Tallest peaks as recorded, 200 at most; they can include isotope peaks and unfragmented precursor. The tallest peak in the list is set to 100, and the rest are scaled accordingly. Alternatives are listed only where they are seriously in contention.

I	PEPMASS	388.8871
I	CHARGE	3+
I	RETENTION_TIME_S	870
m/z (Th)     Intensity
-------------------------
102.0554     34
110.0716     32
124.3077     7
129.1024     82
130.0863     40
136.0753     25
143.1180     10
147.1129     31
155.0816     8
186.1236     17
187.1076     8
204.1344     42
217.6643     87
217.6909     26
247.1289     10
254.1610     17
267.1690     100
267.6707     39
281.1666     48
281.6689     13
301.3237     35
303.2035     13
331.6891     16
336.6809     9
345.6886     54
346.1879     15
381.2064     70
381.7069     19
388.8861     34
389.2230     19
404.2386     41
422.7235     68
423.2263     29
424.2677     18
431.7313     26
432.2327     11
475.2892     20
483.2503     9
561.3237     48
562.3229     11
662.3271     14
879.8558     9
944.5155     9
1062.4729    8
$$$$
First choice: PRLGHEATVGK
Assignment confidence: 99%
Alternatives: -
Modifications: none
Calculated monoisotopic mass: 1163.6411 Da
Precursor mass error: -1.4 ppm
Matched intensity: 65%
Backbone bonds with an ion: 8 of 10
Species: Mus musculus
Peak assignments:
* 102.0554 = immonium E
* 110.0716 = immonium H
* 129.1024 = y1-H2O+
* 130.0863 = y1-NH3+
* 147.1129 = y1+
* 186.1236 = y2-H2O+
* 187.1076 = y2-NH3+
* 204.1344 = y2+
* 254.1610 = b2+
* 281.1666 = b5++
* 281.6689 = b5++ M+1
* 303.2035 = y3+
* 336.6809 = b6-H2O++
* 345.6886 = b6++
* 346.1879 = b6++ M+1
* 381.2064 = b7++
* 381.7069 = b7++ M+1
* 388.8861 = prec+++
* 389.2230 = prec+++ M+1
* 422.7235 = b8-H2O++
* 423.2263 = b8-H2O++ M+1
* 424.2677 = b4+
* 431.7313 = b8++
* 432.2327 = b8++ M+1
* 475.2892 = y5+
* 561.3237 = b5+
* 562.3229 = b5+ M+1

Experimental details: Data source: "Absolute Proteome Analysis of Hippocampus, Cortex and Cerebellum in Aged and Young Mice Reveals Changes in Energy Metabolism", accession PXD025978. Species of origin: Mus musculus. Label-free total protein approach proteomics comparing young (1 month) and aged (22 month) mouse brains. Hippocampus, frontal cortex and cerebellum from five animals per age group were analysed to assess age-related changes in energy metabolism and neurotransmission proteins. Experimental condition: strain: C57BL/10J; extract: SDS lysate, MED FASP LysC and trypsin digest. The proteins had been digested by trypsin. Mass spectrometer Q Exactive HF, fragmentation HCD.